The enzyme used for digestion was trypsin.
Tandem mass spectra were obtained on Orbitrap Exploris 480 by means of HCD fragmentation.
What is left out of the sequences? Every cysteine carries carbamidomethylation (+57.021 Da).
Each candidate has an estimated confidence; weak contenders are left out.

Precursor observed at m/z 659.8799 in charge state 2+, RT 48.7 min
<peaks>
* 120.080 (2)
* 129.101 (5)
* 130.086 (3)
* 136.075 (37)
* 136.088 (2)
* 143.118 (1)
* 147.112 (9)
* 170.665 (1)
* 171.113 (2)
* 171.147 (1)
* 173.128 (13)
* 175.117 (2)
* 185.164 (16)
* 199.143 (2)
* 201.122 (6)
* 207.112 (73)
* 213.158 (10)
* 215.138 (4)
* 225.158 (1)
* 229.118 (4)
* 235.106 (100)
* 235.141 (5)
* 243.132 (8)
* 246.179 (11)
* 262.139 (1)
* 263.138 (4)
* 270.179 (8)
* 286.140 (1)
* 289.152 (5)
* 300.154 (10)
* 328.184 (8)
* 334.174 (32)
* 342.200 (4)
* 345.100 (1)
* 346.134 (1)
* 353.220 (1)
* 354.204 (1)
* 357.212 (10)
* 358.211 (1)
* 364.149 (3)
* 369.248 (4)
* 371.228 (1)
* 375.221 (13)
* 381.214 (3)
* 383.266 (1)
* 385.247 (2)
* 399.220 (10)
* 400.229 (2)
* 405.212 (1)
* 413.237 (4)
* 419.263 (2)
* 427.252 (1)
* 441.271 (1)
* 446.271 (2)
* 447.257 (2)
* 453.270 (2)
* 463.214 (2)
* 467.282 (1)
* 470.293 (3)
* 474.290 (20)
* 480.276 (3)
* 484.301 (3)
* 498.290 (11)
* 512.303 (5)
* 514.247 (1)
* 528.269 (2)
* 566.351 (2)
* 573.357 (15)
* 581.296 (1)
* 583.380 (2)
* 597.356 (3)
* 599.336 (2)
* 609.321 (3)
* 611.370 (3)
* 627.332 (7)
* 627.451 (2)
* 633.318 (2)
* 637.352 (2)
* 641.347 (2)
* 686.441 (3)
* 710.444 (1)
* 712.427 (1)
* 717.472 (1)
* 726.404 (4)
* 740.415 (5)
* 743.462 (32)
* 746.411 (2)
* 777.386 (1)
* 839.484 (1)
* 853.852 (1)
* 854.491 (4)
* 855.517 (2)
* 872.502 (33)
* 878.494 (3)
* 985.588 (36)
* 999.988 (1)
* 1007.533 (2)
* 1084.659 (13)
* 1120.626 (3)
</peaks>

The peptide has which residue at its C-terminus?
That is lysine (K).

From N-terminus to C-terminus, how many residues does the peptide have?
Its length is 12 residues.

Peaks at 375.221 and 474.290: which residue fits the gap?
It works out to 99.069, which fits valine (V) (residue mass 99.068).

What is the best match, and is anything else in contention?
- AYVLEGIVVEVK, 0.99

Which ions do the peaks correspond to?
129.101 [y1-18]; 130.086 [y1-17]; 136.075 [imm. Y]; 143.118 [internal GI-28]; 147.112 [y1]; 171.113 [internal GI]; 171.147 [internal VV-28]; 185.164 [internal VL-28]; 199.143 [internal VV]; 207.112 [a2]; 213.158 [internal VL]; 215.138 [internal LE-28]; 229.118 [internal VE]; 235.106 [b2]; 235.141 [internal YV-28]; 243.132 [internal LE]; 246.179 [y2]; 263.138 [internal YV]; 270.179 [internal GIV]; 300.154 [internal LEG]; 328.184 [internal VVE]; 334.174 [b3]; 342.200 [internal VLE]; 357.212 [y3-18]; 369.248 [internal GIVV]; 375.221 [y3]; 399.220 [internal VLEG]; 413.237 [internal LEGI]; 419.263 [a4]; 427.252 [internal VVEV]; 441.271 [internal IVVE]; 447.257 [b4]; 474.290 [y4]; 573.357 [y5]; 633.318 [b6]; 686.441 [y6]; 743.462 [y7]; 746.411 [b7]; 854.491 [y8-18]; 872.502 [y8]; 985.588 [y9]; 1084.659 [y10]
Probable second peptide in the scan: TVLELQYVLDK (2+, m/z 660.87): 201.122 [b2]; 262.139 [y2]; 637.352 [y5]; 878.494 [y7]; 1007.533 [y8]; 1120.626 [y9]